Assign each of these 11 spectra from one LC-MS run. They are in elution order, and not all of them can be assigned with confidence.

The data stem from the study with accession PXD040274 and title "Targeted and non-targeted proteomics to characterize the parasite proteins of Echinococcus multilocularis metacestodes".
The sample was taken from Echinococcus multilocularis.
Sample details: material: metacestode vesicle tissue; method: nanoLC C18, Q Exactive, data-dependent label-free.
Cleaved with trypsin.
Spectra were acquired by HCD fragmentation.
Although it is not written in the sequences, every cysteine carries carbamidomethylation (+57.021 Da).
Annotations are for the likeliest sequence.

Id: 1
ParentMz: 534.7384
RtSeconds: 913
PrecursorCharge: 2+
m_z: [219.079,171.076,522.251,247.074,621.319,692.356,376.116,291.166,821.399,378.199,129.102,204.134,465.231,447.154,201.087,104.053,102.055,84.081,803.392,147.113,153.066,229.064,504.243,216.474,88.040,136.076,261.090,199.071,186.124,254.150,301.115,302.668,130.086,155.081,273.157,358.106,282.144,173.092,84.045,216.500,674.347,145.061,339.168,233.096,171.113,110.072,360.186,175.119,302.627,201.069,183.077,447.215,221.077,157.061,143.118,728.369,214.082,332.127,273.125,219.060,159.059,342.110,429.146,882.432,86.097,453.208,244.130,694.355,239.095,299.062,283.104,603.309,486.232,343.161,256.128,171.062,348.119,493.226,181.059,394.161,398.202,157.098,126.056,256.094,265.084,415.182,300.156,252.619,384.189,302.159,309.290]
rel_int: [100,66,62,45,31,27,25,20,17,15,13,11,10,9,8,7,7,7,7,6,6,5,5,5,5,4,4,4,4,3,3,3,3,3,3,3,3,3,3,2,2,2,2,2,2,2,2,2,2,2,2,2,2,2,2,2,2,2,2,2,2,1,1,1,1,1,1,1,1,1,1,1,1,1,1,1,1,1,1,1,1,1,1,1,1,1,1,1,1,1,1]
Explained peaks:
| m/z | ion |
|---|---|
| 84.045 | immonium E-H2O |
| 84.081 | immonium K-NH3 |
| 88.040 | a1 |
| 102.055 | immonium E |
| 104.053 | immonium M |
| 129.102 | y1-H2O |
| 130.086 | y1-NH3 |
| 143.118 | int(AV-CO) |
| 145.061 | int(GS) |
| 147.113 | y1 |
| 157.098 | int(VG) |
| 171.113 | int(AV) |
| 173.092 | int(EA-CO) |
| 183.077 | int(EA-H2O) |
| 186.124 | y2-H2O |
| 201.087 | int(EA) |
| 204.134 | y2 |
| 219.079 | a2 |
| 229.064 | b2-H2O |
| 233.096 | int(ME-CO) |
| 244.130 | int(VGS) |
| 247.074 | b2 |
| 261.090 | int(ME) |
| 273.157 | y3-H2O |
| 282.144 | int(EAV-H2O) |
| 291.166 | y3 |
| 300.156 | int(EAV) |
| 302.159 | y7-H2O++ |
| 332.127 | int(MEA) |
| 348.119 | a3 |
| 358.106 | b3-H2O |
| 360.186 | y4-H2O |
| 376.116 | b3 |
| 378.199 | y4 |
| 429.146 | b4-H2O |
| 447.154 | b4 |
| 447.215 | y5-H2O |
| 465.231 | y5 |
| 504.243 | y6-H2O |
| 522.251 | y6 |
| 603.309 | y7-H2O |
| 621.319 | y7 |
| 674.347 | y8-H2O |
| 692.356 | y8 |
| 803.392 | y9-H2O |
| 821.399 | y9 |
Potential peptides:
1. DMEAVGSSSGK selected as M+1, probability 0.99

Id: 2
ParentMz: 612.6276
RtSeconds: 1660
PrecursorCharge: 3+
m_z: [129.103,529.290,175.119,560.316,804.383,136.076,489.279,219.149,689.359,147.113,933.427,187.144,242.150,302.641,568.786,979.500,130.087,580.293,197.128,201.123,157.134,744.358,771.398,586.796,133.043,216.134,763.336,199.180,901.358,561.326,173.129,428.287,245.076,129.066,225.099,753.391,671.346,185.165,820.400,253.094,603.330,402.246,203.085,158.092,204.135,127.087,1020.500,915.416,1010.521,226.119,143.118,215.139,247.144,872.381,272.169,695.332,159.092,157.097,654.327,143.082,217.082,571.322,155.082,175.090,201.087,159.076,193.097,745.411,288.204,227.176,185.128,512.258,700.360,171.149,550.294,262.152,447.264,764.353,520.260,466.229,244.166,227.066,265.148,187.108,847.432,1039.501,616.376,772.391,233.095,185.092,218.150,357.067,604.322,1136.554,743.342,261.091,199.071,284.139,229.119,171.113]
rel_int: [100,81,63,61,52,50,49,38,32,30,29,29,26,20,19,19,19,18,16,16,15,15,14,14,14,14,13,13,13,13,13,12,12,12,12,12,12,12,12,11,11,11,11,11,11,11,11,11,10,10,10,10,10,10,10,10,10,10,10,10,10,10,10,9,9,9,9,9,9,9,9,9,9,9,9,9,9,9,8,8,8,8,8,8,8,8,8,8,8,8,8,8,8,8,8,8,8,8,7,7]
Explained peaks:
| m/z | ion |
|---|---|
| 158.092 | y1-NH3 |
| 175.119 | y1 |
| 216.134 | b2 |
| 288.204 | y2 |
| 402.246 | y3 |
| 489.279 | y4 |
| 560.316 | y5 |
| 571.322 | b5 |
| 671.346 | y6-H2O |
| 689.359 | y6 |
| 700.360 | b6 |
| 753.391 | b7-H2O |
| 771.398 | b7 |
| 804.383 | y7 |
| 915.416 | y8-H2O |
| 933.427 | y8 |
Potential peptides:
1. SKQNLEAMEDEASNLR selected as M+1, probability 0.99

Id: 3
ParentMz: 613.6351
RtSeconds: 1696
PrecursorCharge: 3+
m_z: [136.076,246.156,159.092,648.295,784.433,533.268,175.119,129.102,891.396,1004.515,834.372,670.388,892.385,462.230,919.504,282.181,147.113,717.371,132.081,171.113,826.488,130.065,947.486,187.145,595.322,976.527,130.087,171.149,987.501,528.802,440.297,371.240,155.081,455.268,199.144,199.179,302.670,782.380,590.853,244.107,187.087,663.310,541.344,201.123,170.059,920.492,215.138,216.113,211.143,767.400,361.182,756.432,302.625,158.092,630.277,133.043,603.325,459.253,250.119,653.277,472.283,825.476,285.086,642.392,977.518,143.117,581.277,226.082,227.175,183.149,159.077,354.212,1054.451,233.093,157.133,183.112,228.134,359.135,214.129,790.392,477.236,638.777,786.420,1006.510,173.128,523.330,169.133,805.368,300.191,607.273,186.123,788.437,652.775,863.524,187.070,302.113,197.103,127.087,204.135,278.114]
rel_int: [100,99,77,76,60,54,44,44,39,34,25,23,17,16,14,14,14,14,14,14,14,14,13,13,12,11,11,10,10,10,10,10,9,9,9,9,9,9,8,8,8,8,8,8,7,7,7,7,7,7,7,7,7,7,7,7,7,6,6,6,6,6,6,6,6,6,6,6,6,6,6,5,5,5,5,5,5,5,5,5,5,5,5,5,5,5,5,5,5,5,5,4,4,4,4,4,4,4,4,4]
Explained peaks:
| m/z | ion |
|---|---|
| 136.076 | immonium Y |
| 158.092 | y1-NH3 |
| 159.077 | int(DA-CO) |
| 159.092 | immonium W |
| 175.119 | y1 |
| 187.070 | int(DA) |
| 187.145 | int(LT-CO) |
| 197.103 | b2-NH3 |
| 199.179 | int(IL-CO) |
| 214.129 | b2 |
| 215.138 | int(LT) |
| 216.113 | int(GW-CO) |
| 227.175 | int(IL) |
| 244.107 | int(GW) |
| 246.156 | y2 |
| 250.119 | int(NY-CO) |
| 278.114 | int(NY) |
| 302.113 | int(WD) |
| 359.135 | int(GWD) |
| 361.182 | y3 |
| 440.297 | b4 |
| 462.230 | y4 |
| 523.330 | b5-H2O |
| 533.268 | y5 |
| 541.344 | b5 |
| 630.277 | y6-H2O |
| 642.392 | a6 |
| 648.295 | y6 |
| 670.388 | b6 |
| 756.432 | a7 |
| 767.400 | b7-NH3 |
| 784.433 | b7 |
| 834.372 | y7 |
| 891.396 | y8 |
| 919.504 | a8 |
| 947.486 | b8 |
| 1004.515 | b9 |
| 1054.451 | y9 |
Potential peptides:
1. GRILTENYGWDATDAR selected as M+1, probability 0.99

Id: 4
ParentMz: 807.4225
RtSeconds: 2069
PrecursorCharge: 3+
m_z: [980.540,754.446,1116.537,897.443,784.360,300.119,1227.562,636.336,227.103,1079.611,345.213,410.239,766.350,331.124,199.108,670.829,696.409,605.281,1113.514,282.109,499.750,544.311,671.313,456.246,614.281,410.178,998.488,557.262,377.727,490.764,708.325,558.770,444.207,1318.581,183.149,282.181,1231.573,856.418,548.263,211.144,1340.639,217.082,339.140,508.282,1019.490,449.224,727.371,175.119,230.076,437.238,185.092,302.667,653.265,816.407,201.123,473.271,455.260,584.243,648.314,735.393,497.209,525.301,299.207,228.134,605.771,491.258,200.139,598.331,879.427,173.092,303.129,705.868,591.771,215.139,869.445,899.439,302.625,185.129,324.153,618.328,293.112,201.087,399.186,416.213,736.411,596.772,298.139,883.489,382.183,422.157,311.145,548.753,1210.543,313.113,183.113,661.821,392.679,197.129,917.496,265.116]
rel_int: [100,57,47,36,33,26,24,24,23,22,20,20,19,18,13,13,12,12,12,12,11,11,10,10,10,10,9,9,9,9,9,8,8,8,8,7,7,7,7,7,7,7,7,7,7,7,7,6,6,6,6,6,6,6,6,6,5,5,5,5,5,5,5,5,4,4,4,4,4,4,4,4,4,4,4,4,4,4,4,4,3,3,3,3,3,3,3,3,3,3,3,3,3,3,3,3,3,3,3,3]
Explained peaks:
| m/z | ion |
|---|---|
| 183.113 | int(SL-H2O) |
| 183.149 | int(PL-CO) |
| 185.129 | int(LA) |
| 197.129 | int(VP) |
| 199.108 | int(PT) |
| 201.123 | int(SL) |
| 211.144 | int(PL) |
| 215.139 | int(LT) |
| 217.082 | int(TD) |
| 227.103 | int(PE) |
| 228.134 | y4-H2O++ |
| 230.076 | int(DN) |
| 282.181 | int(PLA) |
| 311.145 | a4 |
| 313.113 | int(TDN-H2O) |
| 324.153 | int(PEP) |
| 331.124 | int(TDN) |
| 339.140 | b4 |
| 345.213 | y3 |
| 377.727 | y7++ |
| 382.183 | a5 |
| 392.679 | b9++ |
| 410.178 | b5 |
| 410.239 | int(PLAQ) |
| 437.238 | int(PEPL) |
| 444.207 | int(LTDN) |
| 449.224 | b10++ |
| 455.260 | y4-H2O |
| 456.246 | y4-NH3 |
| 473.271 | y4 |
| 497.209 | b6 |
| 499.750 | b11++ |
| 544.311 | y5 |
| 548.263 | b12-H2O++ |
| 557.262 | b12++ |
| 584.243 | b7 |
| 605.281 | b13-H2O++ |
| 605.771 | b13-NH3++ |
| 614.281 | b13++ |
| 636.336 | int(PEPLAQ) |
| 653.265 | b8-H2O |
| 661.821 | b14-H2O++ |
| 670.829 | b14++ |
| 754.446 | y7 |
| 766.350 | b9-H2O |
| 784.360 | b9 |
| 869.445 | a10 |
| 879.427 | b10-H2O |
| 883.489 | y8 |
| 897.443 | b10 |
| 980.540 | y9 |
| 998.488 | b11 |
| 1079.611 | y10 |
| 1113.514 | b12 |
| 1210.543 | b13-NH3 |
| 1227.562 | b13 |
| 1340.639 | b14 |
Potential peptides:
1. SGGHASSSLLTDNIVPEPLAQPTK selected as M+1, probability 0.99

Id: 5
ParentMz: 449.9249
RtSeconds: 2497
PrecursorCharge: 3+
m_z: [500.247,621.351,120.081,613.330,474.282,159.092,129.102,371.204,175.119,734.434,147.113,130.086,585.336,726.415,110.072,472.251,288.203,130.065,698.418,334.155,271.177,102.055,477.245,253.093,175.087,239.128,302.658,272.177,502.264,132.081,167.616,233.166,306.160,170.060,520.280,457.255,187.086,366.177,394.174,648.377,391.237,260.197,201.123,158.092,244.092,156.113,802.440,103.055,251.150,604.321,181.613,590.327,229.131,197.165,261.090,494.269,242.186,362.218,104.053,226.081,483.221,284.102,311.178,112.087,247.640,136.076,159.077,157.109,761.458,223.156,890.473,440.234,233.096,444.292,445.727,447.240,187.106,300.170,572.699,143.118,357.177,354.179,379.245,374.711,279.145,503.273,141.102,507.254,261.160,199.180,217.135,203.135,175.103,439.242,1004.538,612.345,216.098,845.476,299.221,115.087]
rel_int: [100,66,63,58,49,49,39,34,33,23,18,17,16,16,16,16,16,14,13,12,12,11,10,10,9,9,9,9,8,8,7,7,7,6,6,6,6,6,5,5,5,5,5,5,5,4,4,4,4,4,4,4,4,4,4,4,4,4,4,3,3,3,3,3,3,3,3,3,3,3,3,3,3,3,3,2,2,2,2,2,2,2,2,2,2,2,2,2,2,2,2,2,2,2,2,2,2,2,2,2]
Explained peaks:
| m/z | ion |
|---|---|
| 102.055 | immonium E |
| 112.087 | immonium R-NH3 |
| 120.081 | b2-NH3++ |
| 157.109 | y1-H2O |
| 158.092 | y1-NH3 |
| 159.092 | immonium W |
| 175.119 | y1 |
| 229.131 | y3-NH3++ |
| 233.166 | int(LF-CO) |
| 261.160 | int(LF) |
| 271.177 | y2-NH3 |
| 272.177 | int(WI-CO) |
| 288.203 | y2 |
| 300.170 | int(WI) |
| 306.160 | int(FW-CO) |
| 311.178 | y4++ |
| 334.155 | int(FW) |
| 354.179 | b3-NH3 |
| 371.204 | b3 |
| 447.240 | int(LFW) |
| 457.255 | y3-NH3 |
| 472.251 | a4 |
| 474.282 | y3 |
| 483.221 | b4-NH3 |
| 500.247 | b4 |
| 585.336 | a5 |
| 604.321 | y4-NH3 |
| 613.330 | b5 |
| 621.351 | y4 |
| 698.418 | a6 |
| 726.415 | b6 |
| 734.434 | y5 |
Potential peptides:
1. RVDEILFWIR selected as M+1, probability 0.99

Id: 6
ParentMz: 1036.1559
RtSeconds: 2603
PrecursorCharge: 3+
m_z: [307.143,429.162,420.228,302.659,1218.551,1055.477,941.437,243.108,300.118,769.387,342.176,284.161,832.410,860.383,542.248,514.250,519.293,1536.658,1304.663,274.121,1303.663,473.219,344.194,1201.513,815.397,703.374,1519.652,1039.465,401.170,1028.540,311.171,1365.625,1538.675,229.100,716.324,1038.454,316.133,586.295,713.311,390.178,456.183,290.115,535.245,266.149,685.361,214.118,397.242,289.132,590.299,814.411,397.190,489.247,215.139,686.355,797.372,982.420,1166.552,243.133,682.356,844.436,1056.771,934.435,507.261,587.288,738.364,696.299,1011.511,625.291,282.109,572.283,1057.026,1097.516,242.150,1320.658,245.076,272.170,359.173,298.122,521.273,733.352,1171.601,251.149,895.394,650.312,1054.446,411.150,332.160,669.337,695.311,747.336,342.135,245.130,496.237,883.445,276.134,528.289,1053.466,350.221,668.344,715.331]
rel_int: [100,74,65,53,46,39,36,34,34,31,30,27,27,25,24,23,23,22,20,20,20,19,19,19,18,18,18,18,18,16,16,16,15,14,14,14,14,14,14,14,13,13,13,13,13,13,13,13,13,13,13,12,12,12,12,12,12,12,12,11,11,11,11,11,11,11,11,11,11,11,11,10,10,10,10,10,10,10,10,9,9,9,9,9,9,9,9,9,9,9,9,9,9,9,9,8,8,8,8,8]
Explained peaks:
| m/z | ion |
|---|---|
| 214.118 | b2 |
| 215.139 | int(TL) |
| 243.108 | int(NQ) |
| 243.133 | int(LE) |
| 245.076 | int(DE) |
| 266.149 | int(VPS-H2O) |
| 274.121 | int(IC) |
| 276.134 | int(QF) |
| 282.109 | int(PSD-H2O) |
| 284.161 | int(VPS) |
| 289.132 | y2-H2O |
| 290.115 | y2-NH3 |
| 300.118 | int(PSD) |
| 307.143 | y2 |
| 342.176 | b3 |
| 390.178 | int(NQF) |
| 420.228 | y3 |
| 429.162 | int(PSDE) |
| 489.247 | b4 |
| 496.237 | int(PVPSD) |
| 519.293 | y4 |
| 542.248 | int(PSDEI) |
| 572.283 | b5-H2O |
| 590.299 | b5 |
| 682.356 | y5 |
| 685.361 | b6-H2O |
| 686.355 | b6-NH3 |
| 703.374 | b6 |
| 769.387 | y6 |
| 814.411 | b7-H2O |
| 815.397 | b7-NH3 |
| 832.410 | b7 |
| 941.437 | y8 |
| 982.420 | y17-NH3++ |
| 1011.511 | b9-NH3 |
| 1028.540 | b9 |
| 1038.454 | y9-NH3 |
| 1039.465 | y18++ |
| 1055.477 | y9 |
| 1201.513 | y10-NH3 |
| 1218.551 | y10 |
| 1365.625 | y11 |
| 1519.652 | y13-NH3 |
| 1536.658 | y13 |
Potential peptides:
1. VNQFTLEPVPSDEIGNFYNGDSYVICK selected as M+1, probability 0.99

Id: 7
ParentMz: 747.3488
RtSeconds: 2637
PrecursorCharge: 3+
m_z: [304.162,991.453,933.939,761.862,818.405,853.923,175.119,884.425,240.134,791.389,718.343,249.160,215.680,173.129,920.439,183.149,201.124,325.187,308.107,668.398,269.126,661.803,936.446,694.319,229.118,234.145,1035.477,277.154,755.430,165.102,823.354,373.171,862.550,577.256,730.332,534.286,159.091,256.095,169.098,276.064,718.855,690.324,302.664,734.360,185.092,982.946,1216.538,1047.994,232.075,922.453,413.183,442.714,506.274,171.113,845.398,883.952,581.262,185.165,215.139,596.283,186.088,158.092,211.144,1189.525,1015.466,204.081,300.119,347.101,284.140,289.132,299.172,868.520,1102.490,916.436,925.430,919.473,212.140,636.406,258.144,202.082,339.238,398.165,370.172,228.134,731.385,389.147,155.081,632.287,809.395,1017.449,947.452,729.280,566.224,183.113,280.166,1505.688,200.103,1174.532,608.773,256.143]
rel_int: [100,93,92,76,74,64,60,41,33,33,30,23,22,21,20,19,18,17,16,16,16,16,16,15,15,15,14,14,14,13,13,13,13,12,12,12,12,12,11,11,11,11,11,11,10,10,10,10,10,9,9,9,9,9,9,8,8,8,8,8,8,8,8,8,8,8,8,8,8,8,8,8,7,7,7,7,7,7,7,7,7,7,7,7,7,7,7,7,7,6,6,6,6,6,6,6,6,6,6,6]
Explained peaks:
| m/z | ion |
|---|---|
| 155.081 | int(GP) |
| 158.092 | y1-NH3 |
| 173.129 | int(SL-CO) |
| 175.119 | y1 |
| 183.113 | int(SL-H2O) |
| 201.124 | int(SL) |
| 204.081 | int(CA-CO) |
| 229.118 | int(LD) |
| 232.075 | int(CA) |
| 240.134 | b3-H2O |
| 258.144 | b3 |
| 276.064 | int(DC) |
| 289.132 | y2-NH3 |
| 347.101 | int(DCA) |
| 373.171 | b4 |
| 389.147 | int(LDC) |
| 506.274 | y4 |
| 596.283 | y10++ |
| 661.803 | y11++ |
| 718.343 | y12++ |
| 761.862 | y13++ |
| 791.389 | y7 |
| 809.395 | y14-H2O++ |
| 818.405 | y14++ |
| 853.923 | y15++ |
| 920.439 | y8 |
| 925.430 | y16-NH3++ |
| 933.939 | y16++ |
| 982.946 | y17-NH3++ |
| 991.453 | y17++ |
| 1017.449 | y9-H2O |
| 1047.994 | y18++ |
| 1174.532 | y10-NH3 |
| 1505.688 | b14 |
Potential peptides:
1. GSLDCALSIMRDEGPMSLMR selected as M+1, probability 0.99

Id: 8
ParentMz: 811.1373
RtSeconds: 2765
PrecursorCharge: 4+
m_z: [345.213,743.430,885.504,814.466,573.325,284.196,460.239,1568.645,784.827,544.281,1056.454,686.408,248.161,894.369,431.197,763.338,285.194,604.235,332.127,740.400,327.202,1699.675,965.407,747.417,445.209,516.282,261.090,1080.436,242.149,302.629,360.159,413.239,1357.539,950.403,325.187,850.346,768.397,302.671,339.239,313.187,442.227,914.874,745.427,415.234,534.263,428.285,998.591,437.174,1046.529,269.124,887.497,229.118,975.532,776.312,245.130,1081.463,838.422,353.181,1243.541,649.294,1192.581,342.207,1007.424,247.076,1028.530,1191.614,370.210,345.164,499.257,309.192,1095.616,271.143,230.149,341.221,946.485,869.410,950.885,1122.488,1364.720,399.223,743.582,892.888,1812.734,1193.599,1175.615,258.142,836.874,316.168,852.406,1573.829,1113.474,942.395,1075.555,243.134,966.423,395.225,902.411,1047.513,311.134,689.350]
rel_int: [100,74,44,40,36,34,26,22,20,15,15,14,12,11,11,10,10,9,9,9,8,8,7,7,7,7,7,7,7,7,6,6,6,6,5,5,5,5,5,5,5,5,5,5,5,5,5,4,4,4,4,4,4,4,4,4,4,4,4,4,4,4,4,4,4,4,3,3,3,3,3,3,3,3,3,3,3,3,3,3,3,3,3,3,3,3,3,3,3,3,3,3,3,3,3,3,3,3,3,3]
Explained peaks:
| m/z | ion |
|---|---|
| 229.118 | int(ID) |
| 230.149 | y2-H2O |
| 242.149 | int(AGI) |
| 245.130 | int(MI) |
| 247.076 | int(DM) |
| 248.161 | y2 |
| 261.090 | int(ME) |
| 284.196 | b3 |
| 313.187 | int(IAAG) |
| 316.168 | int(LAM) |
| 327.202 | y3-H2O |
| 332.127 | int(AME) |
| 345.213 | y3 |
| 360.159 | int(DMI) |
| 399.223 | y8-NH3++ |
| 415.234 | b4 |
| 431.197 | int(DMIA) |
| 442.227 | y4-H2O |
| 445.209 | int(LAME) |
| 460.239 | y4 |
| 516.282 | a5 |
| 534.263 | int(DRYV) |
| 544.281 | b5 |
| 573.325 | y5 |
| 686.408 | y6 |
| 743.430 | y7 |
| 814.466 | y8 |
| 885.504 | y9 |
| 946.485 | y17++ |
| 998.591 | y10 |
| 1047.513 | y19++ |
| 1113.474 | b20-H2O++ |
Potential peptides:
1. VLAMEPN(deam)GGYDAMNDRYVDMIAAGIIDPTK, probability 0.45
2. VLAMEPNGGYDAMNDRYVDMIAAGIIDPTK selected as M+1, probability 0.40
The 1 Da shift has two readings: isotope or deamidation.

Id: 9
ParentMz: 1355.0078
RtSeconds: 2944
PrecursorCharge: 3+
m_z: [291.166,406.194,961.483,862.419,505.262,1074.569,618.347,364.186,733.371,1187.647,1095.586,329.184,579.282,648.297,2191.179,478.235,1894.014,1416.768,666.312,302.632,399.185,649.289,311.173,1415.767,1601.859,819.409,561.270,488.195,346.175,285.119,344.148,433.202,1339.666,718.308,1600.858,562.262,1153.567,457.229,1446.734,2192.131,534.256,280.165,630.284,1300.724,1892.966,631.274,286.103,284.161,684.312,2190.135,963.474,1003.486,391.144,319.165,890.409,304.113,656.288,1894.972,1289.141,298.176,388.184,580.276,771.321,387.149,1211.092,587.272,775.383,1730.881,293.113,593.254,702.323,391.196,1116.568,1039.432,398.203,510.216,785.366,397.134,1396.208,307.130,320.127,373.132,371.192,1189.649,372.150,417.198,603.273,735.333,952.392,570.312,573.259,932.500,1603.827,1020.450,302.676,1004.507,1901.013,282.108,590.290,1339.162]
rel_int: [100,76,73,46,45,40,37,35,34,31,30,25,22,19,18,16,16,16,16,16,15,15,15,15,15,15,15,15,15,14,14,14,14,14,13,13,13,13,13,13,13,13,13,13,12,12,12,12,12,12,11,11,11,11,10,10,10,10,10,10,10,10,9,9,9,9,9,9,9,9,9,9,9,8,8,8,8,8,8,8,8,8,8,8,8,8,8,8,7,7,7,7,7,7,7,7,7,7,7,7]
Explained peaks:
| m/z | ion |
|---|---|
| 280.165 | int(PSI-H2O) |
| 286.103 | int(STD-H2O) |
| 291.166 | y3 |
| 293.113 | int(YE) |
| 298.176 | int(PSI) |
| 304.113 | int(STD) |
| 311.173 | int(LNT-H2O) |
| 329.184 | int(LNT) |
| 344.148 | int(VED) |
| 346.175 | b3-H2O |
| 364.186 | b3 |
| 387.149 | int(GVDD) |
| 388.184 | y4-H2O |
| 391.144 | int(SSTD) |
| 391.196 | int(YLN) |
| 406.194 | y4 |
| 417.198 | int(TDSI) |
| 457.229 | int(IVED) |
| 478.235 | b4 |
| 505.262 | y5 |
| 561.270 | b5-H2O |
| 579.282 | b5 |
| 618.347 | y6 |
| 648.297 | b6-H2O |
| 649.289 | b6-NH3 |
| 666.312 | b6 |
| 733.371 | y7 |
| 735.333 | b7-H2O |
| 862.419 | y8 |
| 952.392 | b9-NH3 |
| 961.483 | y9 |
| 1039.432 | b10-NH3 |
| 1074.569 | y10 |
| 1095.586 | y20++ |
| 1187.647 | y11 |
| 1300.724 | y12 |
| 1339.162 | y25++ |
| 1339.666 | y25++ 13C |
| 1415.767 | y13 |
| 1416.768 | y13 13C |
| 1600.858 | y15 |
| 1601.859 | y15 13C |
| 1603.827 | y30++ |
| 1892.966 | y17 |
| 2190.135 | y20 |
Potential peptides:
1. SYLNTSSTDSITLTGVDDPSIYEGKDILIVEDIVDSGK selected as M+3, probability 0.99

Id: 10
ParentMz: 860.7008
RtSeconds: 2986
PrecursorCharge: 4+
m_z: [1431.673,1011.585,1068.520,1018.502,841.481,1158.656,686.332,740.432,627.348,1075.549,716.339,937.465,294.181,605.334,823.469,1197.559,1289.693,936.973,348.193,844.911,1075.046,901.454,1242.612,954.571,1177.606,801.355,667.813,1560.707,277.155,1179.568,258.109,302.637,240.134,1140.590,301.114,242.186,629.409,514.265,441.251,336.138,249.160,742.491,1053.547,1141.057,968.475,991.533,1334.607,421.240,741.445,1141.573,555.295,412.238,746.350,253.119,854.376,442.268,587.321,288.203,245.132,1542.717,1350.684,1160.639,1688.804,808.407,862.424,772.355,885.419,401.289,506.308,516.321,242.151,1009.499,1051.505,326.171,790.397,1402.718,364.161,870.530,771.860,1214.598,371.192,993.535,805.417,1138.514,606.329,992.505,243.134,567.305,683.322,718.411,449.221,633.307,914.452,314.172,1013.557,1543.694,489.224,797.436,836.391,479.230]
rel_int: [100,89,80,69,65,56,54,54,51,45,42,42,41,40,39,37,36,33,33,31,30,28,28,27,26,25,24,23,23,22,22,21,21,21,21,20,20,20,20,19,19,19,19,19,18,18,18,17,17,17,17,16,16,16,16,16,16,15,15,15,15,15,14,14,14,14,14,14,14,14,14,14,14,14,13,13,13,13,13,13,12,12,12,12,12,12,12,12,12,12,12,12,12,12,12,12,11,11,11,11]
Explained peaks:
| m/z | ion |
|---|---|
| 240.134 | b2-NH3 |
| 242.186 | int(LK) |
| 243.134 | int(EL) |
| 245.132 | int(MI) |
| 258.109 | int(GAE) |
| 277.155 | y2-NH3 |
| 294.181 | y2 |
| 314.172 | b6++ |
| 326.171 | int(PLD) |
| 336.138 | int(GFM) |
| 348.193 | int(IYA) |
| 364.161 | int(EPH) |
| 371.192 | int(GAEL) |
| 412.238 | b8-H2O++ |
| 421.240 | b8++ |
| 441.251 | y3 |
| 442.268 | int(ALKE) |
| 449.221 | int(IGFM) |
| 479.230 | int(MIYA) |
| 514.265 | b5 |
| 555.295 | y4 |
| 627.348 | b6 |
| 667.813 | y11++ |
| 686.332 | y5 |
| 716.339 | y12++ |
| 740.432 | b7 |
| 771.860 | y13-H2O++ |
| 772.355 | y13-NH3++ |
| 801.355 | y6 |
| 823.469 | b8-H2O |
| 836.391 | y14-NH3++ |
| 841.481 | b8 |
| 844.911 | y14++ |
| 901.454 | y15++ |
| 914.452 | y7 |
| 936.973 | y16++ |
| 954.571 | b9 |
| 1009.499 | y17-H2O++ |
| 1011.585 | b10 |
| 1018.502 | y17++ |
| 1051.505 | y9-NH3 |
| 1068.520 | y9 |
| 1075.046 | y18++ |
| 1075.549 | y18++ 13C |
| 1158.656 | b11 |
| 1179.568 | y10-H2O |
| 1197.559 | y10 |
| 1242.612 | y21++ |
| 1289.693 | b12 |
| 1334.607 | y11 |
| 1431.673 | y12 |
| 1542.717 | y13-H2O |
| 1543.694 | y13-NH3 |
| 1560.707 | y13 |
| 1688.804 | y14 |
Potential peptides:
1. KQGAELLTIGFMIYALKEPHEGPLDMNFFK selected as M+2, probability 0.99

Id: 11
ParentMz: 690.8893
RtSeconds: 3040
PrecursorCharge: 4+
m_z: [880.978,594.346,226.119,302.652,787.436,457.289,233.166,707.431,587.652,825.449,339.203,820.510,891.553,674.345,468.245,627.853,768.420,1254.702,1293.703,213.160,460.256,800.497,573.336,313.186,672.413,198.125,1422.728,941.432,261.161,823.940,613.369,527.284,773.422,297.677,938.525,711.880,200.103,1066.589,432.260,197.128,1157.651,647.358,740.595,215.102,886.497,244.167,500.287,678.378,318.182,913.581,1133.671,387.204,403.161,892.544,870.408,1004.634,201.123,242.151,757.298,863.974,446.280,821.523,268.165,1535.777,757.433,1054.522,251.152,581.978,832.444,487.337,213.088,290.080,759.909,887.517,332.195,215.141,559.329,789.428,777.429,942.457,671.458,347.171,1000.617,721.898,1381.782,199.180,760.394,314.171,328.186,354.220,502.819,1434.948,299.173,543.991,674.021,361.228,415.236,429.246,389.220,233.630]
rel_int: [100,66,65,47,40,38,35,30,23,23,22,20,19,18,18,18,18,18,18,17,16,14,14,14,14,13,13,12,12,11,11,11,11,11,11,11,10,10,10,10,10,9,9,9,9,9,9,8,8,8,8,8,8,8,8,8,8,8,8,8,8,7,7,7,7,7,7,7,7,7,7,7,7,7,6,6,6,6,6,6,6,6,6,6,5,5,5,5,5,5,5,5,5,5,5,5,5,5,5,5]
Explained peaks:
| m/z | ion |
|---|---|
| 198.125 | int(PQ-CO) |
| 200.103 | int(GAA) |
| 213.160 | int(LV) |
| 215.102 | int(VD) |
| 226.119 | int(PQ) |
| 233.166 | a2 |
| 242.151 | int(QL) |
| 244.167 | y2 |
| 251.152 | int(IH) |
| 261.161 | b2 |
| 290.080 | int(EC) |
| 297.677 | y5++ |
| 313.186 | int(IGAA) |
| 314.171 | int(VDV) |
| 318.182 | b3 |
| 328.186 | int(LVD) |
| 339.203 | int(IPQ) |
| 354.220 | y6++ |
| 389.220 | b4 |
| 403.161 | int(LEC) |
| 432.260 | a5 |
| 446.280 | y8++ |
| 457.289 | y4 |
| 460.256 | b5 |
| 468.245 | int(PQLE) |
| 502.819 | y9++ |
| 573.336 | b6 |
| 587.652 | y15+++ |
| 594.346 | y5 |
| 647.358 | y11++ |
| 672.413 | b7 |
| 707.431 | y6 |
| 711.880 | y12++ |
| 759.909 | y13-NH3++ |
| 768.420 | y13++ |
| 787.436 | b8 |
| 820.510 | y7 |
| 823.940 | y14-NH3++ |
| 832.444 | y14++ |
| 880.978 | y15++ |
| 886.497 | b9 |
| 891.553 | y8 |
| 1004.634 | y9 |
| 1133.671 | y10 |
| 1293.703 | y11 |
| 1422.728 | y12 |
Potential peptides:
1. FIGAALVDVIPQLECELALIHGRPK selected as M+1, probability 0.99